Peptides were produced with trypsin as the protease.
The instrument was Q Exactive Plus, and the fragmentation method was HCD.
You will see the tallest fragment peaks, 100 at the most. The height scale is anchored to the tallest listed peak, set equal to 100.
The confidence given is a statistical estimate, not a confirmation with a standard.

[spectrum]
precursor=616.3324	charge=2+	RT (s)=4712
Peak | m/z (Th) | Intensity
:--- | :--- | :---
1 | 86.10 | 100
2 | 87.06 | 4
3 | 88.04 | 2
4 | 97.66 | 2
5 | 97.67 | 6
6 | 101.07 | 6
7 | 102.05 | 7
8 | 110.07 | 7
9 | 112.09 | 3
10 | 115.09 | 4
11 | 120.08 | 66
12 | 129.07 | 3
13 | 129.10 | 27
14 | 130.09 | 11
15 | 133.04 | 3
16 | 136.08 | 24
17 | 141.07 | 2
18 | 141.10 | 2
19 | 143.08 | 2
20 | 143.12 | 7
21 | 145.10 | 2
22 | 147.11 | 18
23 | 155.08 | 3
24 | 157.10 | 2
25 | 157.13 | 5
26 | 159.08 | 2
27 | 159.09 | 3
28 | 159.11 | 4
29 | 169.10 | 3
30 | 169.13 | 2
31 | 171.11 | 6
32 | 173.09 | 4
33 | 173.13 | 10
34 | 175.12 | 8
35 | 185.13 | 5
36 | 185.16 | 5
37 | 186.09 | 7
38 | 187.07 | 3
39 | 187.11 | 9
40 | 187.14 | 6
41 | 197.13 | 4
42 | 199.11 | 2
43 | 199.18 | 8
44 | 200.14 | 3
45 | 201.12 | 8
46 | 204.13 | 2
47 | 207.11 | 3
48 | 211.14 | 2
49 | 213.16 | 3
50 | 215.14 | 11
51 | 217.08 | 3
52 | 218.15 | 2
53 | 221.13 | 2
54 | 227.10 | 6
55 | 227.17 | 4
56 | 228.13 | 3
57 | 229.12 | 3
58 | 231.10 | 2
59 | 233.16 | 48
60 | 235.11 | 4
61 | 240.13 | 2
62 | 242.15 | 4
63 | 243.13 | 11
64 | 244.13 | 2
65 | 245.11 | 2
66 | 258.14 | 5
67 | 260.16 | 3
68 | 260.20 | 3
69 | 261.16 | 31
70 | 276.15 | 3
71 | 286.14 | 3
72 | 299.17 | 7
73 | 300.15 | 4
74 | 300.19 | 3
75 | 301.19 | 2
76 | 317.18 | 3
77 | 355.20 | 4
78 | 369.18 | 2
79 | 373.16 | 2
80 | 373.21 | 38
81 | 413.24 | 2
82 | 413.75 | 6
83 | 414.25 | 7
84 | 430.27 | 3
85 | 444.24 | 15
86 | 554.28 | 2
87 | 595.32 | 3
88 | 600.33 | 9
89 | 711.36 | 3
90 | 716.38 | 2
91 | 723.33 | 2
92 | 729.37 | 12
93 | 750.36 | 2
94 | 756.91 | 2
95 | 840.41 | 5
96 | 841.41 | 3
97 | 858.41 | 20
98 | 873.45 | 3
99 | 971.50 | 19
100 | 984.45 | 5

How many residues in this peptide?
11 residues long.

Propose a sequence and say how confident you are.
{"FLIEQ[Deamidated]GVAPEK": "99%"}

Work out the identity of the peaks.
86.10 -> imm. L/I | 120.08 -> imm. F | 233.16 -> a2 | 373.21 -> y3 | 261.16 -> b2 | 129.10 -> y1-H2O | 858.41 -> y8 | 971.50 -> y9 | 147.11 -> y1 | 444.24 -> y4 | 729.37 -> y7 | 215.14 -> int. IE-CO | 243.13 -> int. IE | 130.09 -> y1-NH3 | 600.33 -> y6 | 199.18 -> int. LI-CO | 102.05 -> imm. E | 143.12 -> int. VA-CO | 171.11 -> int. VA | 227.10 -> int. PE | 258.14 -> y2-H2O | 840.41 -> y8-H2O | 227.17 -> int. LI | 355.20 -> y3-H2O | 169.10 -> int. AP | 187.07 -> int. Q[Deamidated]G | 228.13 -> int. GVA | 286.14 -> int. Q[Deamidated]GV | 711.36 -> y7-H2O | 276.15 -> y2 | 199.11 -> int. PE-CO | 157.10 -> int. GV | 159.08 -> int. Q[Deamidated]G-CO | 141.10 -> int. AP-CO

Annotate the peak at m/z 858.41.
The signal at m/z 858.41 is annotated y8: the last 8 residues (EQGVAPEK), charge 1+.

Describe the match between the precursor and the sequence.
Calc. m/z 616.3321, error +0.5 ppm.